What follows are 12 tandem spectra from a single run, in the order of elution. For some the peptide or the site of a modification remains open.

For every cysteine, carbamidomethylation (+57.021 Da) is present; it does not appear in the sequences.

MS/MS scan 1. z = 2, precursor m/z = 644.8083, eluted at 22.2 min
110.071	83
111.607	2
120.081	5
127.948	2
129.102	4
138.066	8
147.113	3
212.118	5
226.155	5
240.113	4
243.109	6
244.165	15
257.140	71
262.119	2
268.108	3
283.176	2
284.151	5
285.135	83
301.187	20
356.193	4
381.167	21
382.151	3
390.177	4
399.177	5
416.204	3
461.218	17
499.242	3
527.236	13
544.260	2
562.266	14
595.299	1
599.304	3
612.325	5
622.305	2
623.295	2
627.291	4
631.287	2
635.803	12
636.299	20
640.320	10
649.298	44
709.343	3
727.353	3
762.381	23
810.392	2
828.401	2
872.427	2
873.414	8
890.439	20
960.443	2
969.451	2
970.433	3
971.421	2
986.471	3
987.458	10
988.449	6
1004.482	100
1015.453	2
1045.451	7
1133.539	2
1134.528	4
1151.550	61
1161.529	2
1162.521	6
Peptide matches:
#1 HFNQISTCGPK [99%]
Interpreted peaks: immonium H (110.07), immonium F (120.08), y1-18 (129.10), y1 (147.11), y2-18 (226.16), int. NQ (243.11), y2 (244.17), a2 (257.14), int. FN (262.12), y3-18 (283.18), b2 (285.14), y3 (301.19), int. NQI (356.19), b3-18 (381.17), b3-17 (382.15), int. FNQ (390.18), b3 (399.18), y4 (461.22), a4 (499.24), b4 (527.24), y5-18 (544.26), y5 (562.27), a5 (612.33), b5-18 (622.31), b5-17 (623.30), y6-18 (631.29), parent-18^2+ (635.80), parent-17^2+ (636.30), b5 (640.32), y6 (649.30), b6-18 (709.34), b6 (727.35), y7 (762.38), b7-18 (810.39), b7 (828.40), y8-18 (872.43), y8-17 (873.41), y8 (890.44), y9-18 (986.47), y9-17 (987.46), y9 (1004.48), b9 (1045.45), y10-18 (1133.54), y10-17 (1134.53), y10 (1151.55)

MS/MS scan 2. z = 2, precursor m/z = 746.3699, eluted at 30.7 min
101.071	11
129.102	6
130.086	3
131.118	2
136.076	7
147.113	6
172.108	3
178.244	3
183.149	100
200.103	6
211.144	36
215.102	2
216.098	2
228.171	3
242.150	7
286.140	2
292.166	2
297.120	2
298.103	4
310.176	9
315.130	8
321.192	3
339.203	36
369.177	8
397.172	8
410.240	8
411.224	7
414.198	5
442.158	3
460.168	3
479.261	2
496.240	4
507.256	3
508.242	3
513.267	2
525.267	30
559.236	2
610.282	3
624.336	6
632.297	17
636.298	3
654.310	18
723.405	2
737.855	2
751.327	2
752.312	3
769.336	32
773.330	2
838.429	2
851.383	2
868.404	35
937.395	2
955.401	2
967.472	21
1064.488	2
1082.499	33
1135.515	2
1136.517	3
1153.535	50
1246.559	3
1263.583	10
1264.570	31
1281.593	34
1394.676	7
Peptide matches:
#1 PIQADVVDENTYK [99%]
Interpreted peaks: immonium Q (101.07), y1-18 (129.10), y1-17 (130.09), immonium Y (136.08), y1 (147.11), int. QA-28 (172.11), a2 (183.15), int. QA (200.10), b2 (211.14), int. DV (215.10), int. NT (216.10), int. IQ (242.15), int. ADV (286.14), y2-18 (292.17), y2 (310.18), int. QAD (315.13), b3-18 (321.19), b3 (339.20), b4 (410.24), y3 (411.22), int. QADV (414.20), int. DENT (460.17), b5-18 (507.26), b5-17 (508.24), b5 (525.27), b6 (624.34), y11-18^2+ (632.30), y5-18 (636.30), y5 (654.31), b7 (723.41), parent-17^2+ (737.86), y6-18 (751.33), y6-17 (752.31), y6 (769.34), b8 (838.43), y7-17 (851.38), y7 (868.40), b9 (967.47), b10-17 (1064.49), y9 (1082.50), y10-17 (1136.52), y10 (1153.54), y11-18 (1263.58), y11-17 (1264.57), y11 (1281.59), y12 (1394.68)

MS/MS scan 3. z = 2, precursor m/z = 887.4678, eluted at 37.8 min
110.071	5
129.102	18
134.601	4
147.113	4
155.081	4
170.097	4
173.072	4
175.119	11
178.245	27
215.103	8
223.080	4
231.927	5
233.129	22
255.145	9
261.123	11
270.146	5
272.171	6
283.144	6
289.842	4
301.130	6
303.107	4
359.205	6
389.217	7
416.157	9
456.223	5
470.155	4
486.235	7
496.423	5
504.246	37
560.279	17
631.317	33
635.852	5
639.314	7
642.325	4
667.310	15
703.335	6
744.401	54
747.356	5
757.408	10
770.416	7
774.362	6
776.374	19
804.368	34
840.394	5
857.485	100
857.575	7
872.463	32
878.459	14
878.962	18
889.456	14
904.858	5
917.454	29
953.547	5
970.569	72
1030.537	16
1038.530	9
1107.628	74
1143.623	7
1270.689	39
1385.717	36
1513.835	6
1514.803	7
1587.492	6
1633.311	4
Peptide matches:
#1 (+26.02)-SFKDYHIILASNSPR [90%]
Interpreted peaks: immonium H (110.07), y1 (175.12), a2 (233.13), y2-17 (255.15), b2 (261.12), y2 (272.17), int. YH (301.13), y3 (359.21), b3 (389.22), int. DYH (416.16), y4-17 (456.22), b4-18 (486.24), b4 (504.25), y5 (560.28), y6 (631.32), y11^2+ (635.85), a5 (639.31), b5 (667.31), y7 (744.40), y13^2+ (757.41), a6 (776.37), b6 (804.37), y8 (857.49), parent-18^2+ (878.46), parent-17^2+ (878.96), a7 (889.46), b7 (917.45), y9-17 (953.55), y9 (970.57), b8 (1030.54), y10 (1107.63), b9 (1143.62), y11 (1270.69), y12 (1385.72)

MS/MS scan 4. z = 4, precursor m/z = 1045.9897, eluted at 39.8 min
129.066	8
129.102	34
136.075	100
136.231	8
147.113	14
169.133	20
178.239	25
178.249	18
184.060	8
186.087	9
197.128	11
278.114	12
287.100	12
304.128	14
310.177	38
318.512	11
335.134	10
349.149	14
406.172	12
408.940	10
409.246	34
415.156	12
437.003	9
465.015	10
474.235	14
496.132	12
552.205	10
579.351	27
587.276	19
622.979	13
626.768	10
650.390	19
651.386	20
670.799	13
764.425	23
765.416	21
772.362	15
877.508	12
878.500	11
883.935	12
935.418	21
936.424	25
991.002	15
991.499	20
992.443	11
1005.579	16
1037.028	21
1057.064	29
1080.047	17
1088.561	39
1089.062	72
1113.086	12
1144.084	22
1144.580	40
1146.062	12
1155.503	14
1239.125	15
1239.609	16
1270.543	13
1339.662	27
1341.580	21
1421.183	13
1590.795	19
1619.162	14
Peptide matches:
#1 TKNDGAGQYGYNAYSNGDQPVYNIHN(+0.98)SM(+15.99)VQLNAGIVYK [55%]
#2 TKNDGAGQYGYNAYSNGDQPVYNIHNSM(+15.99)VQLN(+0.98)AGIVYK [25%]
#3 TKNDGAGQYGYNAYSNGDQPVYN(+0.98)IHNSM(+15.99)VQLNAGIVYK [10%]
The peaks do not settle the modification site.
Interpreted peaks (first sequence): int. GA (129.07), y1-18 (129.10), immonium Y (136.08), y1 (147.11), int. PV-28 (169.13), int. GQ (186.09), int. PV (197.13), int. YN (278.11), int. NDG (287.10), y2 (310.18), int. GYN (335.13), int. GQY (349.15), int. GQYG (406.17), y3 (409.25), int. NGDQ (415.16), int. PVYN (474.24), y5 (579.35), b6 (587.28), b12-17^2+ (626.77), y6 (650.39), b13^2+ (670.80), y7 (764.43), b8 (772.36), y8 (877.51), b9 (935.42), b9 13C (936.42), y17^2+ (991.00), y17^2+ 13C (991.50), b10 (992.44), y9 (1005.58), y19-64^2+ (1057.06), y19-18^2+ (1080.05), y19^2+ (1089.06), y20-18^2+ (1144.08), y20-17^2+ (1144.58), b11 (1155.50), y22^2+ (1239.13), y24^2+ (1339.66), y25^2+ (1421.18), y14 (1590.80)

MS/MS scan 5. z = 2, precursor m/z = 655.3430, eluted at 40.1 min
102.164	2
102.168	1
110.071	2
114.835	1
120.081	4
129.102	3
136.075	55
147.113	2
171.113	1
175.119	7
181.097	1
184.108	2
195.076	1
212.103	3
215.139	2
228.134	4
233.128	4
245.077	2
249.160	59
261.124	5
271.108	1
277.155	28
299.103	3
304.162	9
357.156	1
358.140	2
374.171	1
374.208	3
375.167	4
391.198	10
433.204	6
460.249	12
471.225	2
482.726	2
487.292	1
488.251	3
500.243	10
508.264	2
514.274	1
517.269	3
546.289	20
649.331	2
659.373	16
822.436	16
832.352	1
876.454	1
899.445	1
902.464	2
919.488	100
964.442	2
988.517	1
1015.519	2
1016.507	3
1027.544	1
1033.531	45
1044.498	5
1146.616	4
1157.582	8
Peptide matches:
#1 YLNPYILEER [99%]
Interpreted peaks: immonium Y (136.08), y1 (175.12), int. NP-28 (184.11), int. NP (212.10), int. LN (228.13), int. PY-28 (233.13), a2 (249.16), int. PY (261.12), b2 (277.16), y2 (304.16), b3-17 (374.17), int. PYI (374.21), int. NPY (375.17), b3 (391.20), y3 (433.20), y7^2+ (460.25), b4-17 (471.23), int. PYIL (487.29), b4 (488.25), y8-18^2+ (508.26), y8^2+ (517.27), y4 (546.29), y5 (659.37), y6 (822.44), y7-17 (902.46), y7 (919.49), b8-18 (988.52), y8-18 (1015.52), y8-17 (1016.51), y8 (1033.53), y9 (1146.62)

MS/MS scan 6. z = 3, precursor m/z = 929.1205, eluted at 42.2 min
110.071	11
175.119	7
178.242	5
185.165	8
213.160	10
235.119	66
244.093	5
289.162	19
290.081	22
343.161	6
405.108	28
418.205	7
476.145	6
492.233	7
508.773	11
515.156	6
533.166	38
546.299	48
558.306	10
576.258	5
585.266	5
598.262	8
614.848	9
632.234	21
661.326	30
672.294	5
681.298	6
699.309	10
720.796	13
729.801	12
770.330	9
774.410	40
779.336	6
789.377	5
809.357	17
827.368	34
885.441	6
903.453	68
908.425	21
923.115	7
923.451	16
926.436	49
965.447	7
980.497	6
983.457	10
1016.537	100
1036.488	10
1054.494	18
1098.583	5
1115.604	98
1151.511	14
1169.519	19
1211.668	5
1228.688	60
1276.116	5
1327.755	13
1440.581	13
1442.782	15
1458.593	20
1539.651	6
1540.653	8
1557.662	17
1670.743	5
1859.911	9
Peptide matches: no peptide assigned

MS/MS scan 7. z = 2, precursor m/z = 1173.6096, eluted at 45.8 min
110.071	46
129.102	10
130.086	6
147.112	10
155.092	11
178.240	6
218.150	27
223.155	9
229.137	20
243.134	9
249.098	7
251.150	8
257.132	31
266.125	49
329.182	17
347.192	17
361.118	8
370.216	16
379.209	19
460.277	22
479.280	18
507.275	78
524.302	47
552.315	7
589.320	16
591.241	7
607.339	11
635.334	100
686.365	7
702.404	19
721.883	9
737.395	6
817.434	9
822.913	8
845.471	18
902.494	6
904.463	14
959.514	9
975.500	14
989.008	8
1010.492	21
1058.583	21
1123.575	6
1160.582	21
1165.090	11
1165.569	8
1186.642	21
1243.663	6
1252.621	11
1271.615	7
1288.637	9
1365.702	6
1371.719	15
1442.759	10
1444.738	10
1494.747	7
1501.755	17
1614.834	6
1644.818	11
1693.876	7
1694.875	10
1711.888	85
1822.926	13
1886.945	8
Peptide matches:
#1 (+26.02)-VMIHQPLGGVQGQASDIEIEAK [80%]
#2 something unlisted [20%]
Interpreted peaks: immonium H (110.07), y1-18 (129.10), y1-17 (130.09), y1 (147.11), y2 (218.15), int. IH-28 (223.16), a2 (229.14), int. IE (243.13), int. IH (251.15), b2 (257.13), int. HQ (266.13), y3-18 (329.18), y3 (347.19), b3 (370.22), int. IHQ (379.21), y4 (460.28), a4 (479.28), b4 (507.28), int. PLGGVQ (552.32), y5 (589.32), a5 (607.34), b5 (635.33), b13^2+ (686.37), y6 (702.40), b14^2+ (721.88), y7 (817.43), b16^2+ (822.91), b7 (845.47), b8 (902.49), y8 (904.46), b9 (959.51), y9 (975.50), y19^2+ (989.01), b10 (1058.58), y11 (1160.58), parent-17^2+ (1165.09), b11 (1186.64), b12 (1243.66), y12-17 (1271.62), y12 (1288.64), b13 (1371.72), b14 (1442.76), y14 (1444.74), y15 (1501.76), y16 (1614.83), b16 (1644.82), y17-18 (1693.88), y17-17 (1694.88), y17 (1711.89), y18-17 (1822.93), b18 (1886.95)

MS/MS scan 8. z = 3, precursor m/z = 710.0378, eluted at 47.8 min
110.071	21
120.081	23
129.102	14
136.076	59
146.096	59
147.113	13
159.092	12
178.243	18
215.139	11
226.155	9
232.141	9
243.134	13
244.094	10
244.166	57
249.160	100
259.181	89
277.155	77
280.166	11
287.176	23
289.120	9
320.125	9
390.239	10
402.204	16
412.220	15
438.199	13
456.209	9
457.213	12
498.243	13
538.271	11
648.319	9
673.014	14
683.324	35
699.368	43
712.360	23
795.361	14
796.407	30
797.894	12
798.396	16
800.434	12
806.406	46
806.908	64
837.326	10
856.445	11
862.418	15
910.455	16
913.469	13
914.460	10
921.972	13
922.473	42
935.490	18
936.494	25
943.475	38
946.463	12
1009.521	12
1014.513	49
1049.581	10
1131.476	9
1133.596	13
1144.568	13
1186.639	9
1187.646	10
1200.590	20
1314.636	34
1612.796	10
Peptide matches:
#1 (+26.02)-IFDQWNIHIHVPEGATPK [40%]
#2 something unlisted [60%]
Interpreted peaks: immonium H (110.07), immonium F (120.08), y1-18 (129.10), y1 (147.11), immonium W (159.09), y2-18 (226.16), y2 (244.17), a2 (259.18), b2 (287.18), b3 (402.20), int. PEGAT (456.21), y7 (699.37), y9 (935.49), b7 (943.48)

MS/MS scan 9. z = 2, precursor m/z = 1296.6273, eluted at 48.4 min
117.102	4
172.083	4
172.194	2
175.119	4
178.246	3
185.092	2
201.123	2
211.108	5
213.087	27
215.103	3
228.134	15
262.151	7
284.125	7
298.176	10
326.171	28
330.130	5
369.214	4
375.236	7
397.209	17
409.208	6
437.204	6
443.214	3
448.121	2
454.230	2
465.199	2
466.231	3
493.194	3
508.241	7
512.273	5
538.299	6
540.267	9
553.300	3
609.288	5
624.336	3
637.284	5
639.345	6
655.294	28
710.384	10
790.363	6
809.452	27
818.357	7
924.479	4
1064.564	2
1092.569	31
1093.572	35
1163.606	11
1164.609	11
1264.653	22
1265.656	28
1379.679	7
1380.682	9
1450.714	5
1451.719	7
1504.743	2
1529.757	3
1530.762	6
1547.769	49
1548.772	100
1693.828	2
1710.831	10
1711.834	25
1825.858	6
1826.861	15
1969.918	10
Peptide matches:
#1 VQPDIAET(+27.99)YPETTAPADVAGYISR [40%]
#2 something unlisted [60%]
Interpreted peaks: y1 (175.12), b2-17 (211.11), b2 (228.13), y2 (262.15), y3 (375.24), y4 (538.30), b5 (553.30), b6 (624.34), y14 (1450.71), y14 13C (1451.72), y15-18 (1529.76), y15-18 13C (1530.76), y15 (1547.77), y16 (1710.83)

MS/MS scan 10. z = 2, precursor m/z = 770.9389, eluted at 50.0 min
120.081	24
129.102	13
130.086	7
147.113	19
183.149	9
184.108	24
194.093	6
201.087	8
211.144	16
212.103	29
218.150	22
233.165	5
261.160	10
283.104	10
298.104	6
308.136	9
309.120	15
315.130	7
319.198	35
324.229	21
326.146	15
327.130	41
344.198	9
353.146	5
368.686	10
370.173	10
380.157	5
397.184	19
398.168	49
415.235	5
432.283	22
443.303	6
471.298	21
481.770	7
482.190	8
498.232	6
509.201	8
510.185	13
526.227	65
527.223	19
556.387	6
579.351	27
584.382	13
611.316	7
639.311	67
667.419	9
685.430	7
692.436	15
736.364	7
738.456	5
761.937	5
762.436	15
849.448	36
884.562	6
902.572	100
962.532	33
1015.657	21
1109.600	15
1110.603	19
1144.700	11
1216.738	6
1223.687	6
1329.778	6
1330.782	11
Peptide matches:
#1 QT(-18.01)NAEIPIIFLTAK [90%]
Interpreted peaks: immonium F (120.08), y1-18 (129.10), y1-17 (130.09), y1 (147.11), int. IP-28 (183.15), a2 (184.11), b2-18 (194.09), int. AE (201.09), int. IP (211.14), b2 (212.10), y2 (218.15), int. IF-28 (233.17), int. IF (261.16), b3-18 (308.14), b3-17 (309.12), int. NAE (315.13), y3 (319.20), int. IPI (324.23), b3 (326.15), b4-17 (380.16), b4 (397.18), int. T(-18.01)NAE (398.17), y4 (432.28), int. PIIF (471.30), a5 (498.23), b5-17 (509.20), b5 (526.23), y5 (579.35), int. PIIFL (584.38), a6 (611.32), b6 (639.31), int. PIIFLT (685.43), y6 (692.44), b7 (736.36), parent-18^2+ (761.94), parent-17^2+ (762.44), b8 (849.45), y8-18 (884.56), y8 (902.57), b9 (962.53), y9 (1015.66), b10 (1109.60), b10 13C (1110.60), y10 (1144.70), y12 (1329.78)

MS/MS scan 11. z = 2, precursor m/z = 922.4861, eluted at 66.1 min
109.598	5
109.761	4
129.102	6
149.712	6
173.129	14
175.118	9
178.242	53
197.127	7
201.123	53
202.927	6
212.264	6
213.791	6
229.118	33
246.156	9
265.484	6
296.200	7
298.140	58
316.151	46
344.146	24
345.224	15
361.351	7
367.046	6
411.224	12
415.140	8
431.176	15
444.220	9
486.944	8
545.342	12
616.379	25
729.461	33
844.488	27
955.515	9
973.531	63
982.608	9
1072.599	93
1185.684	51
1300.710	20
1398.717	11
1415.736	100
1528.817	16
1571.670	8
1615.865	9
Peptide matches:
#1 DLSLN(+0.98)DIVEDIATVVAR [99%]
Interpreted peaks: y1 (175.12), a2 (201.12), b2 (229.12), y2 (246.16), b3-18 (298.14), b3 (316.15), int. LN(+0.98)D (344.15), y3 (345.22), b4-18 (411.22), int. SLN(+0.98)D (431.18), y5 (545.34), y6 (616.38), y7 (729.46), y8 (844.49), y9-18 (955.52), y9 (973.53), y10 (1072.60), y11 (1185.68), y12 (1300.71), y13-17 (1398.72), y13 (1415.74), y14 (1528.82), y15 (1615.87)

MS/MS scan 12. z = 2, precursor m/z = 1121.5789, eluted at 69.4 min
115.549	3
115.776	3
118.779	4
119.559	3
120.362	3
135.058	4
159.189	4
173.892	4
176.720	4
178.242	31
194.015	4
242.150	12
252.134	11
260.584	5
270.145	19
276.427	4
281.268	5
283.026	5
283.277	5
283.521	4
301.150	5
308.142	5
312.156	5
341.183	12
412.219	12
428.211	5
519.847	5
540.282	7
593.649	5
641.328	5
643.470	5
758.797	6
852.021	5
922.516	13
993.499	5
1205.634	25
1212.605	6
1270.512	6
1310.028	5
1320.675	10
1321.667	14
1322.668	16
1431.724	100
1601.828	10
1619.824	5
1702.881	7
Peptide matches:
#1 (+42.01)-NIAAQTGIPEPADWFSTLLR [40%]
#2 something unlisted [60%]
Interpreted peaks: a2 (242.15), b2-18 (252.13), b2 (270.15), int. AQT (301.15), b3 (341.18), b4 (412.22), b5 (540.28), b6 (641.33), y7 (922.52), y12 (1431.72), y14 (1601.83), y15 (1702.88)

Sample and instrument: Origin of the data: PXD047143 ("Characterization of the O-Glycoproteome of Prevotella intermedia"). Taxon: Prevotella intermedia ATCC 25611 = DSM 20706. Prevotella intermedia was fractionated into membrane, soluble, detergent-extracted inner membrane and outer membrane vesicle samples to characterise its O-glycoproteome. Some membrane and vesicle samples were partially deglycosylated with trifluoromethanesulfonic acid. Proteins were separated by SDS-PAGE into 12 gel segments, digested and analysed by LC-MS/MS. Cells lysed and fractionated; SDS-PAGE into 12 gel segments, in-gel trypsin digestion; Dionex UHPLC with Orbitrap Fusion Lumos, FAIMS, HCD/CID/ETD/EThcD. Sample details: strain: ATCC 25611. The digest was prepared with trypsin. MS/MS on Orbitrap Fusion Lumos, fragmentation by HCD.